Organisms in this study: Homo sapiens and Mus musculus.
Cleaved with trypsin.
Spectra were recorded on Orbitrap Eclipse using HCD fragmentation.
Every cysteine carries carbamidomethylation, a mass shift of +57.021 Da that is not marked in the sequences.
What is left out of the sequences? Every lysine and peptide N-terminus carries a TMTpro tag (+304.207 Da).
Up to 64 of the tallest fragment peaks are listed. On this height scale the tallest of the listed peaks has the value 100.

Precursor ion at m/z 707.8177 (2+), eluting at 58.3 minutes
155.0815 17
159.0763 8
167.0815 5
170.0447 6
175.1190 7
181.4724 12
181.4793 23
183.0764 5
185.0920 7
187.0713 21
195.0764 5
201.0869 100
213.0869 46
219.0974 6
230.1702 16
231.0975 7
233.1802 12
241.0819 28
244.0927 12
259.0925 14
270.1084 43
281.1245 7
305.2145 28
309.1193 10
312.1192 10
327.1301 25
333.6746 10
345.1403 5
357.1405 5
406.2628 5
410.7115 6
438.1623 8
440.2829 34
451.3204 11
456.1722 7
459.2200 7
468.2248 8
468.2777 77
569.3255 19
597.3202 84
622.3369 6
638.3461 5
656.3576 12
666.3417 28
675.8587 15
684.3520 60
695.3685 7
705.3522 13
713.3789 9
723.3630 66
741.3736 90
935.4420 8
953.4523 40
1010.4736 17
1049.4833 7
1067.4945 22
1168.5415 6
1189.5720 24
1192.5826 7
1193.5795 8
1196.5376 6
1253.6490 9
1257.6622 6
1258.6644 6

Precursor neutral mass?
It comes to 1413.621 Da, via (m/z − 1.00728) × 2.

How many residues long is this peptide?
The peptide has 11 residues.

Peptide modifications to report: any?
None to report.

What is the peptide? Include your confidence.
1. YESGPDGGEEA [near certain, 99%]

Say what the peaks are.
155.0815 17 GP internal
159.0763 8 GE-CO internal
167.0815 5 n/a
170.0447 6 n/a
175.1190 7 n/a
181.4724 12 n/a
181.4793 23 n/a
183.0764 5 n/a
185.0920 7 PD-CO internal
187.0713 21 GE internal
195.0764 5 n/a
201.0869 100 y_2-H2O
213.0869 46 PD internal
219.0974 6 y_2
230.1702 16 n/a
231.0975 7 EE-CO internal
233.1802 12 n/a
241.0819 28 EE-H2O internal
244.0927 12 GGE internal
259.0925 14 EE internal
270.1084 43 GPD internal
281.1245 7 n/a
305.2145 28 cleaved tag
309.1193 10 n/a
312.1192 10 n/a
327.1301 25 GPDG internal
333.6746 10 n/a
345.1403 5 n/a
357.1405 5 SGPD internal
406.2628 5 n/a
410.7115 6 n/a
438.1623 8 n/a
440.2829 34 a_1
451.3204 11 n/a
456.1722 7 PDGGE internal
459.2200 7 n/a
468.2248 8 n/a
468.2777 77 b_1
569.3255 19 a_2
597.3202 84 b_2
622.3369 6 n/a
638.3461 5 n/a
656.3576 12 a_3
666.3417 28 b_3-H2O
675.8587 15 n/a
684.3520 60 b_3
695.3685 7 n/a
705.3522 13 n/a
713.3789 9 a_4
723.3630 66 b_4-H2O
741.3736 90 b_4
935.4420 8 b_6-H2O
953.4523 40 b_6
1010.4736 17 b_7
1049.4833 7 b_8-H2O
1067.4945 22 b_8
1168.5415 6 a_9
1189.5720 24 n/a
1192.5826 7 n/a
1193.5795 8 n/a
1196.5376 6 b_9
1253.6490 9 n/a
1257.6622 6 n/a
1258.6644 6 n/a

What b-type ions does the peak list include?
b1, b2, b3, b4, b6, b7, b8 and b9.

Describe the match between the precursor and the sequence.
Computed m/z 707.8183, giving -0.9 ppm error.

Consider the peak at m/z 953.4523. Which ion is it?
The peak at m/z 953.4523 is b_6: the first 6 residues (YESGPD), charge 1+.

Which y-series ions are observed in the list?
y2.